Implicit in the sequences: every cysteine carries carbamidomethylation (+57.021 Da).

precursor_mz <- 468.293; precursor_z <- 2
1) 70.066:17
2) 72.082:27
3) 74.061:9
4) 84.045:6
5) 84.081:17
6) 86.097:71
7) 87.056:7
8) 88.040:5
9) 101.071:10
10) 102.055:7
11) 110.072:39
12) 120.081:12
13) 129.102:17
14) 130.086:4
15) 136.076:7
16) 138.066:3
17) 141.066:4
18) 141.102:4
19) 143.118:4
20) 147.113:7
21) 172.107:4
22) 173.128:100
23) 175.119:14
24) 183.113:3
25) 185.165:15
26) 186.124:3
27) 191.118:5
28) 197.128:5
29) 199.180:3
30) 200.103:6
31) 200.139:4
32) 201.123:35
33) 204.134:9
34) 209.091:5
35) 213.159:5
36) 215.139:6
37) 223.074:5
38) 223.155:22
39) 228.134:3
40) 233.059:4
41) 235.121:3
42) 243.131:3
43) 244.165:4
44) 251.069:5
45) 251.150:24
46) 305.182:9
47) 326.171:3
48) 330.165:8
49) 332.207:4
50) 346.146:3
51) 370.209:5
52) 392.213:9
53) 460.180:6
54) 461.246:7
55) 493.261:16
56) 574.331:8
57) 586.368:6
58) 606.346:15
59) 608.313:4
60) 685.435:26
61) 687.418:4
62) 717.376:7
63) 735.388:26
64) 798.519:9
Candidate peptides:
1. HLVQLVAR: 0.95
Modified residues: none | Share of listed intensity explained: 36% | Backbone bonds with an ion: 4 of 7 | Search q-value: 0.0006 | Stretches of unproven order: Q4-A7
Annotation:
175.119	y1+
586.368	y5+
685.435	y6+
798.519	y7+
251.150	b2+
332.207	b3-H2O+
461.246	b4-NH3+
574.331	b5-NH3+
223.155	a2+
72.082	imm. V
84.045	imm. Q-NH3
86.097	imm. L/I
101.071	imm. Q
110.072	imm. H

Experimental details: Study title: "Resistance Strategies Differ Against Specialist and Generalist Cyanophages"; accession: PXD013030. Experimental condition: organism: Synechococcus; treatment: uninfected. The protease here was trypsin. Data were collected with HCD fragmentation on Q Exactive.